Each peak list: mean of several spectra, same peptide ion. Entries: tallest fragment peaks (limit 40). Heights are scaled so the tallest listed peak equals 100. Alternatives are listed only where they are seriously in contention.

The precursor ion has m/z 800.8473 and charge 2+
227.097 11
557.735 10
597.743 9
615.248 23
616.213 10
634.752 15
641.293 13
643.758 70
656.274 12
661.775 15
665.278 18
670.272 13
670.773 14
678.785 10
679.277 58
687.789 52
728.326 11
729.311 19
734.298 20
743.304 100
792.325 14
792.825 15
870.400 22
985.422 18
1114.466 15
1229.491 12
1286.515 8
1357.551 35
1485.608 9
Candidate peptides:
  YPAHTASAADEDGAQP [confident, 99%]
Mods: none
Molecular formula: C67H97N19O27
Calculated monoisotopic mass: 1599.6801 Da
Bonds covered: 10 of 15
Ions assigned: y14++ (670.773); b6 (641.293); b7 (728.326); b9 (870.400); b10 (985.422); b11 (1114.466); b11++ (557.735); b12 (1229.491); b12++ (615.248); b13 (1286.515); b13++ (643.758); b14 (1357.551); b14++ (679.277); b15 (1485.608); b15++ (743.304); y2-NH3 (227.097); y14-H2O++ (661.775); b13-H2O++ (634.752); b14-H2O++ (670.272); b15-H2O++ (734.298); prec-NH3++ (792.325); prec-NH3++ isotope (792.825)

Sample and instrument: Sample source (organism): Zea mays. Tandem mass spectra were obtained by CID.